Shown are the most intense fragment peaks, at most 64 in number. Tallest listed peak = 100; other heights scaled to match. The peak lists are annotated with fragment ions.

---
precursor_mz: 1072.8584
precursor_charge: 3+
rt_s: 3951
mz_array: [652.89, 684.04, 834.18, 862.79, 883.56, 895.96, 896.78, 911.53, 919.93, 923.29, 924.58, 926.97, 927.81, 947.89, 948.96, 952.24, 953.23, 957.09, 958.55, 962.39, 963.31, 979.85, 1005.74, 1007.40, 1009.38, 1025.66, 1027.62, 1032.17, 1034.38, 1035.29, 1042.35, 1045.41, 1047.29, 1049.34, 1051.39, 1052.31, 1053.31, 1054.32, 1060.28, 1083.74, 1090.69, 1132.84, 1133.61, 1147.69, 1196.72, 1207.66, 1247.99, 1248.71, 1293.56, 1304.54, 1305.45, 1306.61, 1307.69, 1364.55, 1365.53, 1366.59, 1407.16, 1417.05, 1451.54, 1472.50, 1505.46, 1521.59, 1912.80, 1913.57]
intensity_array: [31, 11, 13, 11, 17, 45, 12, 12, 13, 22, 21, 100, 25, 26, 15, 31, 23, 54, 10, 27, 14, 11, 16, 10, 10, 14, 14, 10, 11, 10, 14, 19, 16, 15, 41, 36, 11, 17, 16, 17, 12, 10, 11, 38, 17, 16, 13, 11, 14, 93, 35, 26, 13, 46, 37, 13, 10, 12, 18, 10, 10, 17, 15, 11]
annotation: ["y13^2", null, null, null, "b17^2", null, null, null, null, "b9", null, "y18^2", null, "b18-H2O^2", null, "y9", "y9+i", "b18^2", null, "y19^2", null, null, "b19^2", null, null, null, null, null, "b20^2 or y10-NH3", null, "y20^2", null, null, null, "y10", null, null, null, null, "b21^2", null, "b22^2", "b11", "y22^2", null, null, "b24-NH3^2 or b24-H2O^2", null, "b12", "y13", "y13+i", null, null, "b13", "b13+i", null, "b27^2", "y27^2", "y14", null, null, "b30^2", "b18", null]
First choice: TP[Oxidation]GLSVRPVPLC[Carbamidomethyl]APGSC[Carbamidomethyl]FPGVVC[Carbamidomethyl]SETATGAR
How sure: doubtful

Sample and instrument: Enzyme used for proteolysis: trypsin. Ions fragmented via CID. Fragments were measured at unit resolution, so match them within 0.5 m/z.